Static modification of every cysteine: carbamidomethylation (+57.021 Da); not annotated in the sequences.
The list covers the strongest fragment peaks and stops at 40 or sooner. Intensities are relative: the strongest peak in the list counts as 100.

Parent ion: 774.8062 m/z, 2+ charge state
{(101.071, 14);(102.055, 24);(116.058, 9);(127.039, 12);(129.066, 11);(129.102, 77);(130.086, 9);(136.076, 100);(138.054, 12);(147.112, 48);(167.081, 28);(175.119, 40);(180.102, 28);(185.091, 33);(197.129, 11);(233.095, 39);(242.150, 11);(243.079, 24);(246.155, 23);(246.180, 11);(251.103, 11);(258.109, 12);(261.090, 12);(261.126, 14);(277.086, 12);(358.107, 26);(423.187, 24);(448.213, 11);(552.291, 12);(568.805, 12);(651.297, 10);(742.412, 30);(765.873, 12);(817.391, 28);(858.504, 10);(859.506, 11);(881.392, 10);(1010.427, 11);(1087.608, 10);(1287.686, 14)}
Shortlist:
1. EMDYETEVEM(+15.99)EK: 99%
Mods: oxidation on M10
Theoretical neutral mass: 1547.6007 Da
Error: -1.9 ppm
Intensity explained: 52%
Backbone bonds with an ion: 6 of 11
Neutral mass: 1547.598 Da
Labelled peaks:
102.055,a1
129.102,y1-H2O
130.086,y1-NH3
136.076,immonium Y
147.112,y1
233.095,a2
243.079,b2-H2O
261.090,b2
358.107,b3-H2O
423.187,y3
651.297,y5
817.391,y7-CH4SO
881.392,y7
1010.427,y8

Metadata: The biological material was derived from Homo sapiens. Recorded for this sample: strain: primary erythroid progenitor (CFU-E) cells; material: whole cell lysate; clinical group: healthy donor; treatment: unstimulated, growth factor deprived; method: label-free LC-MS/MS, Q Exactive. Enzyme used for proteolysis: trypsin. Peptides were fragmented with HCD.